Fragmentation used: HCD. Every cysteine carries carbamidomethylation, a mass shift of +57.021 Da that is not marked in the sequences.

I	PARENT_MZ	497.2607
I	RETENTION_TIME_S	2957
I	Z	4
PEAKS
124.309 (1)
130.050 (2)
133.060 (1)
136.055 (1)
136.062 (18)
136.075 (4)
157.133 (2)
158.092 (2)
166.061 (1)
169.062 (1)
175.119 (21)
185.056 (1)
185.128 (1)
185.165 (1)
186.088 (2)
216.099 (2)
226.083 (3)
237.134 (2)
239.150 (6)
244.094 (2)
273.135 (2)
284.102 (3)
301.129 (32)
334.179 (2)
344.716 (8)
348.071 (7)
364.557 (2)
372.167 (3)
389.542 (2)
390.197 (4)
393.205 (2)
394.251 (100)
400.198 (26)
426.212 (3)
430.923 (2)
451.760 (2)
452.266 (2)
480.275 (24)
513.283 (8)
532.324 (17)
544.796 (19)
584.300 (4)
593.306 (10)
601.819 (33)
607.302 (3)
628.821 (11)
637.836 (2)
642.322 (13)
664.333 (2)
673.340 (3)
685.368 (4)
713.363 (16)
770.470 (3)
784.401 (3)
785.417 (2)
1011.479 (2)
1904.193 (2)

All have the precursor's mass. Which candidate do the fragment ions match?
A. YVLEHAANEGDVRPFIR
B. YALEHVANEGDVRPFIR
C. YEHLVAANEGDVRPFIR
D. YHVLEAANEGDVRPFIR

The answer is YHVLEAANEGDVRPFIR, option D. How many b and y ions match? 11 for A, 10 for B, 11 for C and 14 for D.

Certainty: 0.99
Fragment assignments:
m/z 394.251: y6^2
m/z 601.819: y10^2
m/z 301.129: b2
m/z 400.198: b3
m/z 480.275: y8^2
m/z 175.119: y1
m/z 544.796: y9^2
m/z 532.324: y4
m/z 713.363: b6
m/z 642.322: b5
m/z 628.821: y11-NH3^2
m/z 593.306: y10-NH3^2
m/z 344.716: y5^2
m/z 513.283: b4
m/z 136.075: Imm-Y
m/z 685.368: a6
m/z 784.401: b7
m/z 226.083: int(NE-H2O)
m/z 770.470: y6-NH3
m/z 237.134: int(HV)
m/z 186.088: int(AN)
m/z 452.266: y7^2 M+1
m/z 451.760: y7^2
m/z 158.092: y1-NH3
m/z 216.099: int(NE-CO)
m/z 244.094: int(NE)
m/z 273.135: a2